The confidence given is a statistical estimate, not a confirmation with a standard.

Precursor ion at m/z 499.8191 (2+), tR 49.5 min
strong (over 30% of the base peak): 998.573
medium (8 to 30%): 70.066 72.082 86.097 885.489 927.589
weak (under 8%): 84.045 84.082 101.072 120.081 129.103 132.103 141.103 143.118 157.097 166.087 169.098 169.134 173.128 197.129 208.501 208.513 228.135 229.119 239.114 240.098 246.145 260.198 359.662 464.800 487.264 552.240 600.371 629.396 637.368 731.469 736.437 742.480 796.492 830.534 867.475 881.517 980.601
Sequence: APVEKTIKL, 85% / APSGTLVIKL, 5%
Mods: none; Chemical formula: C46H83N11O13; Bonds covered: 5 of 8; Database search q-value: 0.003; Protein's organism: Homo sapiens; Neutral mass: 997.624 Da; Order not fixed by the main ion series: E4-I7
Explained peaks, assuming the first:
132.103: y1
260.198: y2
731.469: y6
830.534: y7
927.589: y8
169.098: b2
141.103: a2
70.066: imm(P)
72.082: imm(V)
84.045: imm(E-H2O)
84.082: imm(K-NH3)
86.097: imm(L/I)

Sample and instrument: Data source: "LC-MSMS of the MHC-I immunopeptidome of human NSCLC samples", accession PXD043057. The sample was sourced from Homo sapiens. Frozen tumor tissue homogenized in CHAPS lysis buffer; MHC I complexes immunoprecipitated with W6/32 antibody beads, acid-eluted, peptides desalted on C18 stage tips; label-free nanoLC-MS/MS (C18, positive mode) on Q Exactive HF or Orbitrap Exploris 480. Experimental condition: material: lung tumor tissue; clinical group: non-small cell lung carcinoma; extract: MHC class I immunoprecipitation (W6/32), eluted peptides. No protease step here; the peptides were measured undigested.